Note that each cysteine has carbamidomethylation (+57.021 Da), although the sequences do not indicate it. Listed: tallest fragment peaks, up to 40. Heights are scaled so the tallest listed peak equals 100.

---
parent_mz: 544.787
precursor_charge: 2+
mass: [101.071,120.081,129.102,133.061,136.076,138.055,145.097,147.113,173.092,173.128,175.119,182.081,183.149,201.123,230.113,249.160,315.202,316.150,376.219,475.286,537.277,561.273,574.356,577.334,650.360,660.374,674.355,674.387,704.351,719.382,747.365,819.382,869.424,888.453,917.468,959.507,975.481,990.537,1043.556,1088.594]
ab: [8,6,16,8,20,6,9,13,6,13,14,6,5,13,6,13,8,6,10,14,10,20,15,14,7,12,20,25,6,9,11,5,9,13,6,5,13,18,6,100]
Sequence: ISDVIGQSNR
Est. probability: 0.99
Alternatives: -
Share of listed intensity explained: 23%
Bond coverage: 6 of 9
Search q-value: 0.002
Measured neutral mass: 1087.559 Da
Order taken from the database: G6-N9
Interpreted peaks: 101.07 (immonium Q) | 173.13 (a2) | 175.12 (y1) | 201.12 (b2) | 316.15 (b3) | 561.27 (y5) | 674.36 (y6) | 888.45 (y8) | 975.48 (y9)

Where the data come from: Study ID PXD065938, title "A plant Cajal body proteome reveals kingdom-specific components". The sample derives from Nicotiana benthamiana. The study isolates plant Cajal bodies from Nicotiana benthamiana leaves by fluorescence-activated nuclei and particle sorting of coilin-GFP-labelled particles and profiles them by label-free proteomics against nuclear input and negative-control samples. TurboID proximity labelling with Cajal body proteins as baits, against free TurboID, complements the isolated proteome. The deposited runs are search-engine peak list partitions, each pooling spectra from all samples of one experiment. The proteins had been digested by trypsin. The software merged each recognised isotope cluster into one peak at charge 1.